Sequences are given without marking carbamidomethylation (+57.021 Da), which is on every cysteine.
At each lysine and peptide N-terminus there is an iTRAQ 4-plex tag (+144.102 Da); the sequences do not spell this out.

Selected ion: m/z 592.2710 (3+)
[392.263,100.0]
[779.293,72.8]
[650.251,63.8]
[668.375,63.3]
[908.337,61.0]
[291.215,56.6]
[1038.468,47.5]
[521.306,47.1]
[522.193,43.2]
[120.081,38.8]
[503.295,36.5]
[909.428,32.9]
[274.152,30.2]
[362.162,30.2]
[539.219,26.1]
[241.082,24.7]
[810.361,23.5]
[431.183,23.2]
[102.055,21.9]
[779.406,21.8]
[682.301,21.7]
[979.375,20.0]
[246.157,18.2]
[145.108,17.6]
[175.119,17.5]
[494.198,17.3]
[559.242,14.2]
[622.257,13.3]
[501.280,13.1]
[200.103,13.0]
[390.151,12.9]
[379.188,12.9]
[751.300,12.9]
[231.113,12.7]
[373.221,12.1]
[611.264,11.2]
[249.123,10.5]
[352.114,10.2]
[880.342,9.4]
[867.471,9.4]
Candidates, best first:
- GCCQEEAQFETK - 99%
Formula: C67[13C]6H115N19[15N]2O26S2
Calculated monoisotopic mass: 1773.7906 Da
Mass error: +0.3 ppm
Intensity explained: 67%
Bonds covered: 10 of 11
Neutral mass: 1773.791 Da
Fragment matches: 102.055 [imm. E]; 120.081 [imm. F]; 145.108 [intact tag]; 200.103 [internal AQ]; 291.215 [y1]; 362.162 [b2]; 392.263 [y2]; 494.198 [a3]; 503.295 [y3-H2O]; 521.306 [y3]; 522.193 [b3]; 622.257 [a4]; 650.251 [b4]; 668.375 [y4]; 751.300 [a5]; 779.293 [b5]; 779.406 [y5-NH3]; 867.471 [y6]; 880.342 [a6]; 908.337 [b6]; 979.375 [b7]

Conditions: The sample was obtained from Mus musculus. Protease used: trypsin. Note that the instrument was Q Exactive.